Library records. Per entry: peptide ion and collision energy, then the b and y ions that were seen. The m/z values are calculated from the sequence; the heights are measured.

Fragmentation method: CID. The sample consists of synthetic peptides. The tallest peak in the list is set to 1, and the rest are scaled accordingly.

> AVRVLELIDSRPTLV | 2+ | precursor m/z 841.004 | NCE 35
327.214,0.020 b3
429.271,0.020 y4
539.366,0.020 b5
585.372,0.010 y5
626.872,0.060 b11 2+
628.366,0.020 y11 2+
668.409,0.080 b6
672.404,1.000 y6
725.922,0.010 b13 2+
781.493,0.020 b7
782.464,0.070 b14 2+
787.431,0.030 y7
805.485,0.020 y14 2+
894.577,0.040 b8
900.515,0.020 y8
1009.604,0.990 b9
1013.599,0.060 y9
1142.642,0.020 y10
1255.726,0.030 y11
1354.794,0.020 y12

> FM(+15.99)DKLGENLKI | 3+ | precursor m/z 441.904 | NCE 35
132.102,0.068 y1
187.144,0.014 y3 2+
244.166,0.041 y4 2+
260.197,0.082 y2
295.111,0.123 b2
326.162,0.041 b5 2+
337.198,0.014 y6 2+
354.673,0.055 b6 2+
373.281,0.055 y3
393.740,0.055 y7 2+
410.138,0.110 b3
419.194,0.151 b7 2+
457.787,0.082 y8 2+
476.216,0.082 b8 2+
487.324,0.164 y4
515.301,1.000 y9 2+
532.758,0.096 b9 2+
538.233,0.055 b4
588.818,0.973 y10 2+
596.805,0.192 b10 2+
616.366,0.041 y5
651.317,0.041 b5
673.388,0.164 y6
708.339,0.027 b6
786.472,0.068 y7
837.381,0.027 b7
951.424,0.027 b8
1064.508,0.110 b9

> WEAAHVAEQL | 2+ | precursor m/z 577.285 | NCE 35
260.160,0.100 y2
316.129,0.190 b2
383.188,0.010 b7 2+
387.166,0.050 b3
389.203,0.050 y3
447.709,0.100 b8 2+
458.203,0.030 b4
460.240,0.070 y4
511.738,1.000 b9 2+
559.309,0.220 y5
595.262,0.060 b5
694.331,0.190 b6
696.367,0.060 y6
765.368,0.220 b7
767.405,0.060 y7
838.442,0.460 y8
894.410,0.380 b8
967.484,0.040 y9
1022.469,0.120 b9

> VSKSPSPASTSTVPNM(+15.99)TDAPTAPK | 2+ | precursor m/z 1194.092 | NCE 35
402.235,0.010 b4
416.250,0.010 y4
513.303,0.100 y5
584.340,0.300 y6
586.320,0.040 b6
699.367,0.020 y7
754.409,0.030 b8
800.415,0.030 y8
841.441,0.030 b9
901.435,0.020 y18 2+
942.489,0.040 b10
944.951,0.020 y19 2+
947.450,0.010 y9
986.470,0.010 b20 2+
993.478,0.110 y20 2+
1029.521,0.020 b11
1036.994,0.100 y21 2+
1061.493,0.030 y10
1072.512,0.030 b22 2+
1101.041,0.040 y22 2+
1130.569,0.240 b12
1144.557,0.060 y23 2+
1158.546,1.000 y11
1229.637,0.550 b13
1257.614,0.070 y12
1358.662,0.040 y13
1440.733,0.010 b15
1445.694,0.080 y14
1546.742,0.050 y15
1633.774,0.040 y16
1801.864,0.060 y18
1803.843,0.200 b18
1874.880,0.060 b19
1985.948,0.030 y20

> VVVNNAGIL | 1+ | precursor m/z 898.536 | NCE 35
487.287,0.056 y5
526.298,0.083 b5
597.336,0.167 b6
601.330,0.194 y6
654.357,0.083 b7
700.399,0.167 y7
767.441,1.000 b8

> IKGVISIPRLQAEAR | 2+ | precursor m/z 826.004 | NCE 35
246.156,0.190 y2
299.208,0.020 b3
375.199,0.030 y3
398.276,0.080 b4
422.243,0.020 y7 2+
446.236,0.040 y4
470.770,0.010 y8 2+
482.819,0.030 b9 2+
511.360,0.060 b5
527.312,0.040 y9 2+
539.361,0.030 b10 2+
570.828,0.040 y10 2+
574.294,0.050 y5
598.392,0.120 b6
627.370,0.060 y11 2+
638.909,0.020 b12 2+
676.904,0.040 y12 2+
687.378,0.090 y6
703.430,0.050 b13 2+
705.415,0.110 y13 2+
711.476,0.180 b7
738.948,0.040 b14 2+
769.462,0.100 y14 2+
808.529,0.730 b8
940.532,0.130 y8
964.630,0.070 b9
1053.616,0.030 y9
1077.714,0.030 b10
1140.648,0.030 y10
1205.773,0.040 b11
1253.732,0.050 y11
1276.810,0.050 b12
1405.853,1.000 b13
1476.890,0.170 b14